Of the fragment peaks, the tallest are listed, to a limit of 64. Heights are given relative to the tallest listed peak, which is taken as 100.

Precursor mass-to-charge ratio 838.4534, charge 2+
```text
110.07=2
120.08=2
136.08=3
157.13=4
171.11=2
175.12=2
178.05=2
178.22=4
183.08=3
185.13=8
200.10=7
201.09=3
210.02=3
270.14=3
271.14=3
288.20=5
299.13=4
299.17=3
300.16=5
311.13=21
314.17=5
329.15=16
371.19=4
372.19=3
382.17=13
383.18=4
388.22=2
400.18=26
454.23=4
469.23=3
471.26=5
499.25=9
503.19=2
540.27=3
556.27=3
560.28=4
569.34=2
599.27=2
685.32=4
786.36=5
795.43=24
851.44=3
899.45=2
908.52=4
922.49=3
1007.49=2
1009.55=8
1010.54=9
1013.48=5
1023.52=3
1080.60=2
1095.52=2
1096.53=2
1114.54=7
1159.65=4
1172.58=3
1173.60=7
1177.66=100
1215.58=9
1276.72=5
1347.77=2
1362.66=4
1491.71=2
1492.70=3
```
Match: EAQAVPATLPELEATK[+8.0142], 0.99
Modified residues: a heavy SILAC label on K16 | Formula: C67[13C]6H122N16[15N]2O26 | Theoretical neutral mass: 1674.8920 Da | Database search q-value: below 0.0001 | Measured neutral mass: 1674.892 Da | Order not shown by the fragments: E1-A2, A7-T8, P10-E11, L12-K16
Fragment annotation:
| m/z | ion |
|---|---|
| 171.11 | int(AV) |
| 183.08 | b2-H2O |
| 200.10 | int(AQ) |
| 201.09 | b2 |
| 270.14 | int(PAT) |
| 271.14 | int(AQA) |
| 299.17 | int(QAV) |
| 311.13 | b3-H2O |
| 314.17 | int(LEA) |
| 329.15 | b3 |
| 372.19 | a4 |
| 382.17 | b4-H2O |
| 400.18 | b4 |
| 469.23 | int(PELE) |
| 471.26 | a5 |
| 499.25 | b5 |
| 540.27 | int(PELEA) |
| 569.34 | y5 |
| 795.43 | y7 |
| 908.52 | y8 |
| 1080.60 | y10 |
| 1159.65 | y11-H2O |
| 1177.66 | y11 |
| 1276.72 | y12 |
| 1347.77 | y13 |

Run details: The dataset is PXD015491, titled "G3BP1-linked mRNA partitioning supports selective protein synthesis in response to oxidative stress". This sample is of Homo sapiens origin. The sample was digested using trypsin. Spectra were acquired by HCD fragmentation; the instrument was Orbitrap Fusion Lumos.